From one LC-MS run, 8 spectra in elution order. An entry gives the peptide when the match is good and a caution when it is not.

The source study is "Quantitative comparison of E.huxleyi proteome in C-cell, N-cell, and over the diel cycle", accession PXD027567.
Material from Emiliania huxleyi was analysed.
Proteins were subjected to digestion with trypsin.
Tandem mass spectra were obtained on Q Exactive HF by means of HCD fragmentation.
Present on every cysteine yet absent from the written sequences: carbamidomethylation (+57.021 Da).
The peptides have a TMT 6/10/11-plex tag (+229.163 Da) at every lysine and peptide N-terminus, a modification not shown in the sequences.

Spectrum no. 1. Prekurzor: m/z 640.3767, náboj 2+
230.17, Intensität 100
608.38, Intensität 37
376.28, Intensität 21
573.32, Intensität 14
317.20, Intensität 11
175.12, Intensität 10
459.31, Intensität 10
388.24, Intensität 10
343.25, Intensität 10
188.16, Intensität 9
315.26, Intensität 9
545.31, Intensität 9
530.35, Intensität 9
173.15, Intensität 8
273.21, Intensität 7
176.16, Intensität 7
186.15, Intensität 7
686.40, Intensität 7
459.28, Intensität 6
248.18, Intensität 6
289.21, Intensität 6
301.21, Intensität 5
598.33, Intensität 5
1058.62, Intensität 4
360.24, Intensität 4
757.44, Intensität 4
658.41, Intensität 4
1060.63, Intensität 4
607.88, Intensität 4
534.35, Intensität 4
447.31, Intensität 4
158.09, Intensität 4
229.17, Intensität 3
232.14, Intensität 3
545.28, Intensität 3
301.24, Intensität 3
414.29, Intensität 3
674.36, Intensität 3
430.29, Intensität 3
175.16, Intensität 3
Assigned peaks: 230.17 tag ion; 289.21 a1; 317.20 b1; 360.24 a2; 376.28 y1; 388.24 b2; 459.28 b3; 459.31 y2-CH4SO; 530.35 y3-CH4SO; 573.32 b4; 608.38 precursor-CH4SO(2+); 658.41 a5; 686.40 b5; 757.44 b6
Possible identities:
  SAANLAM[Oxidation]K (prob. 0.95)
Intensity explained: 63% | Bond coverage: 7 of 7 | Source protein: C2 domain-containing protein (EMIHUDRAFT_435430, R1CPU3) | Observed mass: 1278.739 Da

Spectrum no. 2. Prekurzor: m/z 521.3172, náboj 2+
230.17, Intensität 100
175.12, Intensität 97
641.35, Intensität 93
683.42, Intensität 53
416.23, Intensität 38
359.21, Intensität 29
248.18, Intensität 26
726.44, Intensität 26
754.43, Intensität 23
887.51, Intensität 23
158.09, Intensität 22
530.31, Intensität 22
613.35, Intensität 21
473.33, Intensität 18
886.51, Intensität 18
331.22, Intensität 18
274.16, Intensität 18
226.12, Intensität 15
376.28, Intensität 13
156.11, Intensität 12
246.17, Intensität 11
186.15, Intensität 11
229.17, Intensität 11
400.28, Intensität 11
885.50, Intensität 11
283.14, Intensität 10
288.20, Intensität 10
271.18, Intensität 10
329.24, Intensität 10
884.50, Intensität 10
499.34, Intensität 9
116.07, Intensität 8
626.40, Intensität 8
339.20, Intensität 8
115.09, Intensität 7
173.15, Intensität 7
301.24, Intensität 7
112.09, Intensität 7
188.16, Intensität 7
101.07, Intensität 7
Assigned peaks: 112.09 imm R-NH3; 158.09 y1-NH3; 175.12 y1; 226.12 GAP internal; 230.17 tag ion; 271.18 y2-NH3; 283.14 GGAP internal; 288.20 y2; 331.22 a1; 339.20 GAPL internal; 359.21 b1; 416.23 b2; 613.35 a5; 626.40 y6; 641.35 b5; 683.42 y7; 726.44 a6; 754.43 b6
Possible identities:
  EGGAPLLR (prob. 0.60)
Observed mass: 1040.620 Da

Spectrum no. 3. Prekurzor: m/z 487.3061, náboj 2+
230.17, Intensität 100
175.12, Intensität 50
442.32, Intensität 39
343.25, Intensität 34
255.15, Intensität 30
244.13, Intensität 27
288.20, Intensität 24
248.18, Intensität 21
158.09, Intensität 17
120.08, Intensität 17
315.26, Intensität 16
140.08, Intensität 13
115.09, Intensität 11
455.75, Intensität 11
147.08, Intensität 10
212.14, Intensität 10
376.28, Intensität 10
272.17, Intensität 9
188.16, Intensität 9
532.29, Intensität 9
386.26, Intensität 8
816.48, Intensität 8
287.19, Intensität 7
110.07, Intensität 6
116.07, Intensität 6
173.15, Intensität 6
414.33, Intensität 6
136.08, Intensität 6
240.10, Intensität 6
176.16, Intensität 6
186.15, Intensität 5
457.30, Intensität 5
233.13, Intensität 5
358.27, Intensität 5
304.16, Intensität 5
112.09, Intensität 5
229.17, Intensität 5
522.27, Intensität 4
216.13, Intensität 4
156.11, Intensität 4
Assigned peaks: none
Possible identities: not identified
Observed mass: 972.598 Da

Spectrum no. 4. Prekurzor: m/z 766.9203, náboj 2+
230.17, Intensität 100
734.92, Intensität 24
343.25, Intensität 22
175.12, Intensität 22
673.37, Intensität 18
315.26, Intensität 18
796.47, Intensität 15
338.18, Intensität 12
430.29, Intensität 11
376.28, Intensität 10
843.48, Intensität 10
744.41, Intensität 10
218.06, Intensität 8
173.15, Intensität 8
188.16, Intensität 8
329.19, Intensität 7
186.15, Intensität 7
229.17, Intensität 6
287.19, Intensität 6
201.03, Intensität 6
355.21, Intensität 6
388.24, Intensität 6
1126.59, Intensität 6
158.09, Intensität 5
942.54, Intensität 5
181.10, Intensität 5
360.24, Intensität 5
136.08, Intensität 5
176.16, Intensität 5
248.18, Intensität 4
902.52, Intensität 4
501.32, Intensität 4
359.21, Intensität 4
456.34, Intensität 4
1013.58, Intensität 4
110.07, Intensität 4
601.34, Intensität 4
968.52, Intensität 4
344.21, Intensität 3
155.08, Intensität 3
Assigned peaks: 158.09 y1-NH3; 175.12 y1; 230.17 tag ion; 315.26 a1; 343.25 b1; 355.21 y3-CH4SO; 430.29 b2; 501.32 b3; 673.37 b5; 734.92 precursor-CH4SO(2+); 744.41 b6; 796.47 y8-CH4SO; 843.48 b7; 942.54 b8; 968.52 y10-CH4SO; 1013.58 b9; 1126.59 y12-CH4SO
Possible identities:
  LSAGDAVVATPM[Oxidation]R (prob. 0.98)
Intensity explained: 68% | Bond coverage: 9 of 12 | Observed mass: 1531.826 Da

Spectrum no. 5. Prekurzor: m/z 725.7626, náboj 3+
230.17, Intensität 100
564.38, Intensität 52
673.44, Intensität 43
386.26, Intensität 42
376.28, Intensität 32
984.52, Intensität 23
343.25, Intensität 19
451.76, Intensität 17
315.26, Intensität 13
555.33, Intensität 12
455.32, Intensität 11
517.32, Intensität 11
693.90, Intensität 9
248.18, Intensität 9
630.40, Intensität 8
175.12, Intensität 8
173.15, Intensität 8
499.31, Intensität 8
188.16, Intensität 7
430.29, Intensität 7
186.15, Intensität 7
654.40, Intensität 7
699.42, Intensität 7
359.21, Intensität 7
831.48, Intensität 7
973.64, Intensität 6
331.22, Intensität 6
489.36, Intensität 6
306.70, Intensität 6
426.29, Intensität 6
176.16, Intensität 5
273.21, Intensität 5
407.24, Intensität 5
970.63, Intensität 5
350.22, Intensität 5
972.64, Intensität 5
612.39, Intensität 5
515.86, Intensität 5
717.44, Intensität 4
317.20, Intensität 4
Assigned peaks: 230.17 tag ion; 315.26 a1; 343.25 b1; 376.28 y1; 426.29 b2-CH4SO; 489.36 y2; 515.86 y5(2+); 555.33 b3-CH4SO; 564.38 y6(2+); 654.40 b4-CH4SO; 673.44 y4; 984.52 b7-CH4SO
Possible identities:
  LM[Oxidation]EVSQDPKPSIK (prob. 0.90)
Intensity explained: 58% | Bond coverage: 6 of 12 | Observed mass: 2174.266 Da

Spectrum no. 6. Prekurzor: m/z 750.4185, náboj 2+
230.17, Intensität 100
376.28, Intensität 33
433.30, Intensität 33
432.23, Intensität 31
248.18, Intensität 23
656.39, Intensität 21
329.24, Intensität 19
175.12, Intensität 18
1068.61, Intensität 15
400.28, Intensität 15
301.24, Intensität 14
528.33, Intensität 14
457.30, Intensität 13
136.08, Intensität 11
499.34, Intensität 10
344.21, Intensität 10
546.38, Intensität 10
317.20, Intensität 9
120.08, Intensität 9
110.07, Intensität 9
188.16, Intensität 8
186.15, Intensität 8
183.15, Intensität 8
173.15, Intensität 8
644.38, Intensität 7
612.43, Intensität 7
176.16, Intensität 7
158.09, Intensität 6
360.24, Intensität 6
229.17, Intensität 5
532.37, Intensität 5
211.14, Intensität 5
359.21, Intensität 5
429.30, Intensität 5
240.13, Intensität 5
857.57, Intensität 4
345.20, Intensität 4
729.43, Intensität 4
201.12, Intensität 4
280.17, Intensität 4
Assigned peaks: 158.09 y1-NH3; 175.12 y1; 230.17 tag ion; 317.20 b1; 432.23 b2; 729.43 y7; 1068.61 y10
Possible identities:
  SDPLEGSPLSLR (prob. 0.80)
Observed mass: 1498.822 Da

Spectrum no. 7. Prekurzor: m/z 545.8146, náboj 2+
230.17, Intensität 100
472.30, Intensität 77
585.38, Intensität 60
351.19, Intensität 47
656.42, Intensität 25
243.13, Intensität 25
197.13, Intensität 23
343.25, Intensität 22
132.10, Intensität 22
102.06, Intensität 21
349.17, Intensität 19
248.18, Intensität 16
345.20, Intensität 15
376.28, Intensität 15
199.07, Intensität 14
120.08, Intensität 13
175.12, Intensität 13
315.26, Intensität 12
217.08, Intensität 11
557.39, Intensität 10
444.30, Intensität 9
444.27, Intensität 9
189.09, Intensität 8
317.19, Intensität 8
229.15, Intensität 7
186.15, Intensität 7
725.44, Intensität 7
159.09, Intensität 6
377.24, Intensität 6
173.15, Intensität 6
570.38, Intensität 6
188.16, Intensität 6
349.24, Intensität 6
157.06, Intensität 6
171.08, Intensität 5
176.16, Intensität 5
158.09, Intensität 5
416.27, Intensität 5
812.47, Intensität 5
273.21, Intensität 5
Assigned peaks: 102.06 imm E; 132.10 y1; 230.17 tag ion; 243.13 y2-H2O; 315.26 a1; 343.25 b1; 444.30 a2; 472.30 b2; 557.39 a3; 585.38 b3; 656.42 b4; 725.44 b5-H2O; 812.47 b6-H2O
Possible identities:
  LEIASSEL (prob. 0.65)
Observed mass: 1089.615 Da

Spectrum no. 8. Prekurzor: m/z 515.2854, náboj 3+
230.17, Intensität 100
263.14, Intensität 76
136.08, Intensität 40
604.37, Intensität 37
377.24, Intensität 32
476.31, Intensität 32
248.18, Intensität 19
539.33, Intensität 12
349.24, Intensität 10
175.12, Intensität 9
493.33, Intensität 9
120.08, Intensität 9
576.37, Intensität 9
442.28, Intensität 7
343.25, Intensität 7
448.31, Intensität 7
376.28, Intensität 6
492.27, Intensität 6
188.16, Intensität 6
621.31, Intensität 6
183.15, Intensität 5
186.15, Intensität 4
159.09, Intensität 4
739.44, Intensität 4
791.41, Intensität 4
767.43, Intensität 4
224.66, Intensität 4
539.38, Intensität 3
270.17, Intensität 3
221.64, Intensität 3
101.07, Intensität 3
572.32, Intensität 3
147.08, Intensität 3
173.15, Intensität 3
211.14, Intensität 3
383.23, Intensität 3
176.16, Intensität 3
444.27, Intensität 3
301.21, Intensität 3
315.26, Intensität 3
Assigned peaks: none
Possible identities: not identified
Observed mass: 1542.834 Da